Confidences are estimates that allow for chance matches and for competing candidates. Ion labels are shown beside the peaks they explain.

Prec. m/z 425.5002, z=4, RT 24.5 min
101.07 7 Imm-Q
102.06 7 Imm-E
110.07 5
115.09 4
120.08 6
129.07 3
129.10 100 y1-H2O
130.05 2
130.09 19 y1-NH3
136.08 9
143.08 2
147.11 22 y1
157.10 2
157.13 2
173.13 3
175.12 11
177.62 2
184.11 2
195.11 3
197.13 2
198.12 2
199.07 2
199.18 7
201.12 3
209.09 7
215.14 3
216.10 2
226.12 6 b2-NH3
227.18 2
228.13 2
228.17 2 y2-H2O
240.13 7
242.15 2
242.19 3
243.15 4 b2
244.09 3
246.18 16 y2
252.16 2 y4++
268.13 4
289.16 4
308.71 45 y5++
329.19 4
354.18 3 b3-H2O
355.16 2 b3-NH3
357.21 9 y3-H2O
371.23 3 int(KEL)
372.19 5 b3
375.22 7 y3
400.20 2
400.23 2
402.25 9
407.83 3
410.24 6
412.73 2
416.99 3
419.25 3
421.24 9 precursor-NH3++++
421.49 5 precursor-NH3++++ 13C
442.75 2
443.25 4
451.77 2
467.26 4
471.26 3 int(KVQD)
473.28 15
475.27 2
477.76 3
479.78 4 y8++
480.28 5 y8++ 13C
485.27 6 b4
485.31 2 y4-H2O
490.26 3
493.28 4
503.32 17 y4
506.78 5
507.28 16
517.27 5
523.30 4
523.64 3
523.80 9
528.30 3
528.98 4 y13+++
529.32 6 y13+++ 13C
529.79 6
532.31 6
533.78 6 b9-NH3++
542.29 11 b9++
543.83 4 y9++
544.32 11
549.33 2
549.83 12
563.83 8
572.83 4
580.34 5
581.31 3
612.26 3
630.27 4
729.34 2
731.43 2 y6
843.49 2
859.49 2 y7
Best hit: NKELQKVQDIKEVK
Match confidence: 99%
Modifications: none; Chemical formula: C74H131N21O24; Calculated mass: 1697.9676 Da; Error: +2.4 ppm; Matched intensity: 53%; Protein: Probable ribosome biogenesis protein RLP24 (RSL24D1, Q9UHA3); Protein's organism: Homo sapiens; Measured neutral mass: 1697.972 Da; Order not shown by the fragments: none

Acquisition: Material from Homo sapiens was analysed. Experimental condition: strain: K562; material: cytoplasmic fraction; extract: total protein; method: nanoLC-MS/MS Q Exactive Plus, data-dependent; fraction: unfractionated. Digestion was done with trypsin. MS2 fragmentation method: HCD.